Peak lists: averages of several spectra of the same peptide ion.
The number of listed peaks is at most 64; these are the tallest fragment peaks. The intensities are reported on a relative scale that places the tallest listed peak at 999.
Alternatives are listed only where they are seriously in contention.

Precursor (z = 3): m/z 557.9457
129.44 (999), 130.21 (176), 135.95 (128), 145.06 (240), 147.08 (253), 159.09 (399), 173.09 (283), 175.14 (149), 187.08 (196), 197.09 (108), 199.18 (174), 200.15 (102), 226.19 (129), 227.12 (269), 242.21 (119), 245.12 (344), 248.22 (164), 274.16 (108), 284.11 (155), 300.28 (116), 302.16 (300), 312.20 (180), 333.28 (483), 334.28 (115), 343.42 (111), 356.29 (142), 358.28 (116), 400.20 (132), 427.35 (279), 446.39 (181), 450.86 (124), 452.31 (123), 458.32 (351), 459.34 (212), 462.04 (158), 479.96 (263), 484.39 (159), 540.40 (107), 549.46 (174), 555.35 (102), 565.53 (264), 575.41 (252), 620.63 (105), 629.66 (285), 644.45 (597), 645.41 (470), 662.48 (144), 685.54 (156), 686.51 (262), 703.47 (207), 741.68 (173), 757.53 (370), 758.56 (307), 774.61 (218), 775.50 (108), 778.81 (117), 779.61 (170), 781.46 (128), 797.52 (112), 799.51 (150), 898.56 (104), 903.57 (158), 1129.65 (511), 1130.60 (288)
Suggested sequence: N[+0.9840]GEIKPEEAQEIWK
Chance of being right: 99%
Calculated mass: 1670.8152 Da; Bond coverage: 11 of 13
Fragment assignments: y9 1129.65 | y2 333.28 | immonium W 159.09 | b3 302.16 | y9 M+1 1130.60 | y10(2+) 629.66 | b2 173.09 | y9(2+) 565.53 | y1 147.08 | y4 575.41 | a2 145.06 | y6 774.61 | y5 703.47 | y3 446.39 | b10(2+) 549.46 | y7 903.57 | y7(2+) 452.31 | y6 M+1 775.50 | a3 274.16 | b10-H2O(2+) 540.40 | b8 898.56

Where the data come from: In terms of species, the sample is from Zea mays. The fragmentation method was HCD. Expect fragment mass errors of up to 0.5 m/z.